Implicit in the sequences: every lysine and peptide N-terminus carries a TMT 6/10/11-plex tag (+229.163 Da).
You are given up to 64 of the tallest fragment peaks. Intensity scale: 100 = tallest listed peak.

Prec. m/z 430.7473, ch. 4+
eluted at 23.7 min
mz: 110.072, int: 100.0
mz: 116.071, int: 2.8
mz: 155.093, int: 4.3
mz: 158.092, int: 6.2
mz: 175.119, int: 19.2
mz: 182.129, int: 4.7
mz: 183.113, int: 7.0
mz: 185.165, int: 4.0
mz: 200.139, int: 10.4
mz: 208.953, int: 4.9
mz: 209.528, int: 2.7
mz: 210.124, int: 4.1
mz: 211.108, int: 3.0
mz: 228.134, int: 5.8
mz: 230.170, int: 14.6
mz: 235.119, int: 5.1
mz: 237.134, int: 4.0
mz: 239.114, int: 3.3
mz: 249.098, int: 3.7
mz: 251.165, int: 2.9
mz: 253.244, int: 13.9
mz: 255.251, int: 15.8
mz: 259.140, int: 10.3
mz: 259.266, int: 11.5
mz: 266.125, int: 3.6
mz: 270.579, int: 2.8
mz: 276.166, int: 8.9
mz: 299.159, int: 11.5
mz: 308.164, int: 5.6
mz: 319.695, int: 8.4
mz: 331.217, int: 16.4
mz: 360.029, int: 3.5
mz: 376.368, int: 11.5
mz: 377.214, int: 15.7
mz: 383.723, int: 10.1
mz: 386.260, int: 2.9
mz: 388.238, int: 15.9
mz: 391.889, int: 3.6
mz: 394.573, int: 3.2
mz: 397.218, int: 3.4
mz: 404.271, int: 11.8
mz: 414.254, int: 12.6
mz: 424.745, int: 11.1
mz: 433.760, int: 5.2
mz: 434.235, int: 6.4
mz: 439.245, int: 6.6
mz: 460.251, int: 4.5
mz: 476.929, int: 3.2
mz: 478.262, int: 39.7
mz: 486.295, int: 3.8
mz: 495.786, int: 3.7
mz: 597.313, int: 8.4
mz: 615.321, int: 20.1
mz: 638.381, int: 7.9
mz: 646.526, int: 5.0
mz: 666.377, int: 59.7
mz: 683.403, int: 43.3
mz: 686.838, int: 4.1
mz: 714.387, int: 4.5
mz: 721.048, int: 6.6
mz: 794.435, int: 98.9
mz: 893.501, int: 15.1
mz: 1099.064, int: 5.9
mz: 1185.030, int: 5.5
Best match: TTPHQVLVHTTTR
How sure: very strong
PTMs: only the fixed ones; Chemical formula: C72[13C]4H127N22[15N]O22; Error: -1.7 ppm; From protein: Oleosin (KIW84_035287, A0A9D4Y0S6)
Annotated peaks:
175.119 y1
276.166 y2
377.214 y3
478.262 y4
615.321 y5
308.164 y5(2+)
714.387 y6
331.217 b1
666.377 b4
794.435 b5
893.501 b6
158.092 y1-NH3
259.140 y2-NH3
460.251 y4-H2O
597.313 y5-H2O
299.159 y5-H2O(2+)
414.254 b2-H2O
404.271 a2
638.381 a4
200.139 internal-QV-CO
228.134 internal-QV
235.119 internal-PH
237.134 internal-VH
239.114 internal-HT
266.125 internal-HQ
110.072 imm. H
230.170 cleaved tag

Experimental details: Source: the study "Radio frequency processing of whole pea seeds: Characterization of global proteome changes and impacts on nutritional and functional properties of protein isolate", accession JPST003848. This one is from Lathyrus oleraceus subsp. oleraceus. Experimental condition: material: seed protein isolate. Digestion was done with trypsin. Which instrument? Q Exactive.